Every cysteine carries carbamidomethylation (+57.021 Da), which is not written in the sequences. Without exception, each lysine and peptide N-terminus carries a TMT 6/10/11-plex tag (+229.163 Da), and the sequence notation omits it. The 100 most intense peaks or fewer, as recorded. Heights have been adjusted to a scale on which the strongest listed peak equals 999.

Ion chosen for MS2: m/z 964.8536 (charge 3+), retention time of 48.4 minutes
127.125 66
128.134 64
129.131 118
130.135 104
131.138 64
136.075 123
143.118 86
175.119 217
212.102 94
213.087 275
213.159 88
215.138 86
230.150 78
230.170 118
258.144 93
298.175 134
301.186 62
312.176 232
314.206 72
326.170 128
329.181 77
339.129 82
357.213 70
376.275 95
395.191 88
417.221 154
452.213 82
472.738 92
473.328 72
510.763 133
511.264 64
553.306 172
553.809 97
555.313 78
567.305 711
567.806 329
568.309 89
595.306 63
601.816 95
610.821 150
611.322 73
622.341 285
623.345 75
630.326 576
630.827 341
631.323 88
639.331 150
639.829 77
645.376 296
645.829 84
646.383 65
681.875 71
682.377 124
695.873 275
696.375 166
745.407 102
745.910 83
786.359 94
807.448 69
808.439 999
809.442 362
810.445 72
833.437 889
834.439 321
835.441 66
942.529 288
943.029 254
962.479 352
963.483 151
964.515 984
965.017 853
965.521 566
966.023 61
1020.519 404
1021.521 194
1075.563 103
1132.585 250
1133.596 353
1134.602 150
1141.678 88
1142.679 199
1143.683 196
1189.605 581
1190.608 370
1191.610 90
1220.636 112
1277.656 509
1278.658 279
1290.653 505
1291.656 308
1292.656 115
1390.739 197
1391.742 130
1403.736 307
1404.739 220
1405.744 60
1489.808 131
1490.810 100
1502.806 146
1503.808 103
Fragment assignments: 808.439 = b(5) | 833.437 = y(7) | 1189.605 = y(11) | 1277.656 = b(10) | 1290.653 = y(12) | 1020.519 = b(7) | 1190.608 = y(11) iso1 | 809.442 = b(5) iso1 | 1133.596 = b(8) | 962.479 = y(8) | 834.439 = y(7) iso1 | 1291.656 = y(12) iso1 | 1403.736 = y(13) | 645.376 = b(4) | 622.341 = y(5) | 1278.658 = b(10) iso1 | 213.087 = PD internal | 1132.585 = y(10) | 312.176 = y(2) | 1404.739 = y(13) iso1 | 175.119 = y(1) | 1390.739 = b(11) | 1021.521 = b(7) iso1 | 417.221 = y(7)^2 | 963.483 = y(8) iso1 | 1134.602 = b(8) iso1 | 1502.806 = y(14) | 1489.808 = b(12) | 1391.742 = b(11) iso1 | 326.170 = PDI internal | 136.075 = imm(Y) | 129.131 = reporter ion | 230.170 = tag ion | 1292.656 = y(12) iso2 | 1220.636 = b(9) | 130.135 = reporter ion | 1503.808 = y(14) iso1 | 1075.563 = y(9) | 1490.810 = b(12) iso1 | 212.102 = PN internal | 258.144 = ISG internal | 472.738 = y(8)-H2O^2 | 1191.610 = y(11) iso2 | 213.159 = IV internal | 215.138 = LT internal | 645.829 = y(12)^2 | 329.181 = LTGG internal | 623.345 = y(5) iso1 | 810.445 = b(5) iso2 | 314.206 = VLT internal | 357.213 = SGIV internal | 127.125 = reporter ion | 835.441 = y(7) iso2 | 646.383 = b(4) iso1 | 131.138 = reporter ion | 128.134 = reporter ion | 595.306 = y(11)^2 | 1405.744 = y(13) iso2
Leading candidate: LSSQYPDISGIVLTGGIEPNPNVHR (near certain)
Modifications: only the fixed ones; Molecular formula: C125[13C]4H207N34[15N]O40; Explained intensity: 59%; Backbone bonds with an ion: 17 of 24; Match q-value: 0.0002; Source protein: Phosphate acetyltransferase (E8L03_10970, A0ABX6NIH9); Protein positions: 280-304; Precursor neutral mass: 2891.539 Da

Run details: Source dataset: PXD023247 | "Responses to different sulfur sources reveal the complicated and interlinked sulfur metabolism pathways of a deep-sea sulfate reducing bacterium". Sample: Oceanidesulfovibrio marinus. Conditions of this sample: run type: fraction series; strain: CS1; material: cells. Enzyme: trypsin. The instrument in this experiment was Q Exactive Plus; ions were fragmented by HCD.